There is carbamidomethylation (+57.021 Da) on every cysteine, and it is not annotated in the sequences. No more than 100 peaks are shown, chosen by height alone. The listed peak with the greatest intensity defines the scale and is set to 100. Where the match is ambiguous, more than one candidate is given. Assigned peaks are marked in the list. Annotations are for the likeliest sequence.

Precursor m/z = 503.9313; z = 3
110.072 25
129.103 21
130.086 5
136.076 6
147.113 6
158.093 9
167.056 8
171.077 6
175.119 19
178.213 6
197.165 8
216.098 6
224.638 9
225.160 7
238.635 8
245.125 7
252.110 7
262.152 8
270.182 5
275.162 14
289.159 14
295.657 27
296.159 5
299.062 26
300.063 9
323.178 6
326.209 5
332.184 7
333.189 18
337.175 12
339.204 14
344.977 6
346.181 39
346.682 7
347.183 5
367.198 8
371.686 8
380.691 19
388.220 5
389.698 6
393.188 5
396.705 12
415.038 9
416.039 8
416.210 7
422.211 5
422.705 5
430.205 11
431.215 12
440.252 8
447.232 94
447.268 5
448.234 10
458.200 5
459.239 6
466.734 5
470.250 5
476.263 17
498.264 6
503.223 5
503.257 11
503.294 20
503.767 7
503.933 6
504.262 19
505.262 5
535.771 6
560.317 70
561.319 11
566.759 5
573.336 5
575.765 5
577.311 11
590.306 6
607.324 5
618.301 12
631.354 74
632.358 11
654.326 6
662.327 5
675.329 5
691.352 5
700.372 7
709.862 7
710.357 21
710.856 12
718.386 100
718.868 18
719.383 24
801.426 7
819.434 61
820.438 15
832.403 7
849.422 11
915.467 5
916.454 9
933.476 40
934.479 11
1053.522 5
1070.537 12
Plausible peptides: unidentified

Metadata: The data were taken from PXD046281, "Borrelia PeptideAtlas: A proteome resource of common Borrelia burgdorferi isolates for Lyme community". Derived from Borreliella burgdorferi. Conditions of this sample: run type: fraction series; strain: B31-5A4; extract: total proteome, high pH reversed-phase fractionation; fraction: fraction 3.